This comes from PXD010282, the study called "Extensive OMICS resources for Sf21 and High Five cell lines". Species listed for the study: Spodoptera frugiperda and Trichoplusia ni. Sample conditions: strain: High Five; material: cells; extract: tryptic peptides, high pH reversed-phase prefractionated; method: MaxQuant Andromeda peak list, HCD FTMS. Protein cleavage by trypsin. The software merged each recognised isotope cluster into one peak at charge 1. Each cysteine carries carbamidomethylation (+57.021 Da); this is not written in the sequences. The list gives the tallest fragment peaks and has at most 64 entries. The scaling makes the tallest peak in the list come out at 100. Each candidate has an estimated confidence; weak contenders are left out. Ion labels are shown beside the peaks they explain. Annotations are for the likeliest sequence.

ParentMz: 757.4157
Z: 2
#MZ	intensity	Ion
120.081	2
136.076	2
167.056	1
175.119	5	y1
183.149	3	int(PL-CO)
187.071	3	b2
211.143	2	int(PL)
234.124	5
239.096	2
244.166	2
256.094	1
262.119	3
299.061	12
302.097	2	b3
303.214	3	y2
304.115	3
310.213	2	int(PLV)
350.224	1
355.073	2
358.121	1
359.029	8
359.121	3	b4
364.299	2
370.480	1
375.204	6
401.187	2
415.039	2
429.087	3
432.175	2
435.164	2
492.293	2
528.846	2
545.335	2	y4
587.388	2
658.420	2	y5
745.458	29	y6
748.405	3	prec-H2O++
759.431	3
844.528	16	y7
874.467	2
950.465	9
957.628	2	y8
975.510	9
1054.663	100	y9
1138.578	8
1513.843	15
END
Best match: ADDGTPLVSLLEKR
Confidence in the match: 99%
Formula: C65H112N18O23
Monoisotopic mass: 1512.8148 Da
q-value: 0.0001
Species: Trichoplusia ni
Precursor neutral mass: 1512.817 Da
Residues whose order the peaks leave open: A1-D2, L11-E12